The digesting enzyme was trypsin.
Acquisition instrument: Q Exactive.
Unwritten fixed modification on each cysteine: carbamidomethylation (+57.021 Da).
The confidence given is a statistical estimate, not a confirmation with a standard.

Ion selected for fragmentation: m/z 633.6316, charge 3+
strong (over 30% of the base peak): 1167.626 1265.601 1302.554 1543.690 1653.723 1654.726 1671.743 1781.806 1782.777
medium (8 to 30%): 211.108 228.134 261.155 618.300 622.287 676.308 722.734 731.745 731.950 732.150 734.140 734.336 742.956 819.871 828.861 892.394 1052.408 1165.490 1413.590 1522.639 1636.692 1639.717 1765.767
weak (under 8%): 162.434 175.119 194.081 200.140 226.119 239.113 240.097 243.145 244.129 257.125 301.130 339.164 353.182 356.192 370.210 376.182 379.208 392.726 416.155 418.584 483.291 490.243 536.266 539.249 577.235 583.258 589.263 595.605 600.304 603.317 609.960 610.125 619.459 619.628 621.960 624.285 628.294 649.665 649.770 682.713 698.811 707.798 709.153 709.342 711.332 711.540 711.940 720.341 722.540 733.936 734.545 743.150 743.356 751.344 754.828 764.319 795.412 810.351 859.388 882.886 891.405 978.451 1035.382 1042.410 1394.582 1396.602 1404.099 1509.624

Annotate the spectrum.
200.140 a2
211.108 b2-NH3
228.134 b2
243.145 y2-H2O
244.129 y2-NH3
257.125 internal QQ
261.155 y2
301.130 internal HY
339.164 b3-NH3
356.192 b3
370.210 internal QQL
376.182 y3
379.208 internal LQH
416.155 internal HYD
539.249 y4
583.258 y9(2+)
676.308 y5
819.871 b13(2+)
891.405 y14-H2O(2+)
892.394 y7
1035.382 y8-NH3
1052.408 y8
1165.490 y9
1302.554 y10
1413.590 y11-NH3
1543.690 y12
1653.723 y13-H2O
1654.726 y13-NH3
1671.743 y13
1781.806 y14-H2O
1782.777 y14-NH3

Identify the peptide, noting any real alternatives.
* VQQLQHICSEHYDNK 0.99